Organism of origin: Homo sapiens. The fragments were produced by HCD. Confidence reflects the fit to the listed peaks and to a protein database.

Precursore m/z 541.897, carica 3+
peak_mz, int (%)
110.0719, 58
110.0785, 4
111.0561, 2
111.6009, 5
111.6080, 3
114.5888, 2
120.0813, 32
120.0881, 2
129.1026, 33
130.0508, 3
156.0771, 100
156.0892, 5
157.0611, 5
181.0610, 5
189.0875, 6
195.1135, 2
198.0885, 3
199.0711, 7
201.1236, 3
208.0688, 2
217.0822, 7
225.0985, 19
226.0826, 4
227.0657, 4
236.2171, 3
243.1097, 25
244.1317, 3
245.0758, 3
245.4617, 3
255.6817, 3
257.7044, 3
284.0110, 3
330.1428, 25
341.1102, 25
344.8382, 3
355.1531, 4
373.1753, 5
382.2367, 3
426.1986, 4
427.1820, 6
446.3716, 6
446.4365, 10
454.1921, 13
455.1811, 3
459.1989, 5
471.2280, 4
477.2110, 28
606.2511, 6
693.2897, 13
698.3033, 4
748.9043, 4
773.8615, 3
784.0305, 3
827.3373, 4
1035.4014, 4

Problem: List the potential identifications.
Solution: QDDIKDESSEFSSH, very strong

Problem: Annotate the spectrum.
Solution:
| m/z | ion |
|---|---|
| 110.0719 | imm. H |
| 120.0813 | imm. F |
| 156.0771 | y(1) |
| 189.0875 | internal ES-CO |
| 199.0711 | internal ES-H2O |
| 217.0822 | internal ES |
| 225.0985 | y(2)-H2O |
| 226.0826 | b(2)-H2O |
| 227.0657 | b(2)-NH3 |
| 243.1097 | y(2) |
| 244.1317 | internal KD |
| 245.0758 | internal DE |
| 330.1428 | y(3) |
| 341.1102 | b(3)-H2O |
| 373.1753 | internal KDE |
| 454.1921 | b(4)-H2O |
| 455.1811 | y(8)^2+ |
| 459.1989 | y(4)-H2O |
| 477.2110 | y(4) |
| 606.2511 | y(5) |
| 693.2897 | y(6) |
| 698.3033 | b(6)-NH3 |
| 827.3373 | b(7)-NH3 |

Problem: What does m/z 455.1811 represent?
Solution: At m/z 455.1811: y(8)^2+, corresponding to the last 8 residues (ESSEFSSH), charge 2+.

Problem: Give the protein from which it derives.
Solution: PAX3- and PAX7-binding protein 1 (PAXBP1, Q9Y5B6), residues 488 to 501.

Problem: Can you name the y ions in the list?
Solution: y1, y2, y3, y4, y5, y6 and y8.